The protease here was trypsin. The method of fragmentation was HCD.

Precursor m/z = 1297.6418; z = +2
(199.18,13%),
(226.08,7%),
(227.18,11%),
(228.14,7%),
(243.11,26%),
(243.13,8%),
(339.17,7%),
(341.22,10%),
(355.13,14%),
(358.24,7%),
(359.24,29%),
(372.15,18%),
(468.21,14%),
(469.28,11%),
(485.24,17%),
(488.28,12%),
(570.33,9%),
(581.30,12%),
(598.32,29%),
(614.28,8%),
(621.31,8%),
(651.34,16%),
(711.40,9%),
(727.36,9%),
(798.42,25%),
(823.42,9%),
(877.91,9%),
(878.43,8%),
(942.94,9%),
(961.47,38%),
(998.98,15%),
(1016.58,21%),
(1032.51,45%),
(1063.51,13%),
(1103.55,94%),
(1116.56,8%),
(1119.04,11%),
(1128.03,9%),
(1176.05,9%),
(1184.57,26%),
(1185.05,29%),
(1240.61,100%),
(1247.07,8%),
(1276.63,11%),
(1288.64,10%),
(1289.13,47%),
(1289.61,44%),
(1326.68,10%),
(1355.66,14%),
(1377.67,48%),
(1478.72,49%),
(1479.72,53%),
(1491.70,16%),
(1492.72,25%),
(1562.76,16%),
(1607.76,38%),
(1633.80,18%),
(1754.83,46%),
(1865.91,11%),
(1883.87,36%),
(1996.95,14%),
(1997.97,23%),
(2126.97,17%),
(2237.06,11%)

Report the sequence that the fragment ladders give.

The neutral mass of the precursor (m/z 1297.6418, 2+) is 2593.269 Da.

Stepping through the y ions from the C-terminus, beginning from water plus a proton (19.018):
y ion 359.24: +340.22 = an unassigned stretch
y ion 488.28: +129.04 = E
y ion 651.34: +163.06 = Y
y ion 798.42: +147.08 = F
y ion 961.47: +163.05 = Y
y ion 1032.51: +71.04 = A
y ion 1103.55: +71.04 = A
y ion 1240.61: +137.06 = H
y ion 1377.67: +137.06 = H
y ion 1478.72: +101.05 = T
y ion 1607.76: +129.04 = E
y ion 1754.83: +147.07 = F
y ion 1883.87: +129.04 = E
y ion 1996.95: +113.08 = L/I
Last y ion to whole peptide (MH+): 597.33 = an unassigned stretch

Starting from a proton (1.007), the b series reads from the N-terminus:
b2 227.18: +226.17 = a gap consistent with L/I + L/I
b3 341.22: +114.04 = N
b4 469.28: +128.06 = Q
b5 598.32: +129.04 = E
b6 711.40: +113.08 = L/I
b ion 1116.56: +405.16 = an unassigned stretch
b ion 1562.76: +446.20 = an unassigned stretch
b ion 1633.80: +71.04 = A

What the steps support is <226.17>NQELEFETHHAAYFYE<340.22>; they leave the rest open. Leu and Ile weigh the same, so both are written L.

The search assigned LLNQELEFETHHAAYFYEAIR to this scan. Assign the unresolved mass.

- LL: calculated 226.168, observed 226.17
- AIR: calculated 340.222, observed 340.22
Calculated mass 2593.260 Da; observed 2593.269 Da.

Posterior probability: 99%
Peak annotations: 199.18 -> a2; 227.18 -> b2; 228.14 -> int LN; 243.11 -> int NQ; 243.13 -> int EL; 341.22 -> b3; 359.24 -> y3; 372.15 -> int NQE; 469.28 -> b4; 485.24 -> int LNQE; 488.28 -> y4; 570.33 -> a5; 581.30 -> b5-NH3; 598.32 -> b5; 651.34 -> y5; 711.40 -> b6; 798.42 -> y6; 823.42 -> b7-NH3; 877.91 -> y14 2+; 961.47 -> y7; 998.98 -> y16 2+; 1032.51 -> y8; 1063.51 -> y17 2+; 1103.55 -> y9; 1116.56 -> b9; 1119.04 -> y18-NH3 2+; 1176.05 -> y19-NH3 2+; 1184.57 -> y19 2+; 1240.61 -> y10; 1288.64 -> parent-H2O 2+; 1289.13 -> parent-NH3 2+; 1377.67 -> y11; 1478.72 -> y12; 1479.72 -> y12 isotope; 1562.76 -> b13; 1607.76 -> y13; 1633.80 -> b14; 1754.83 -> y14; 1883.87 -> y15; 1996.95 -> y16; 1997.97 -> y16 isotope; 2237.06 -> y18-NH3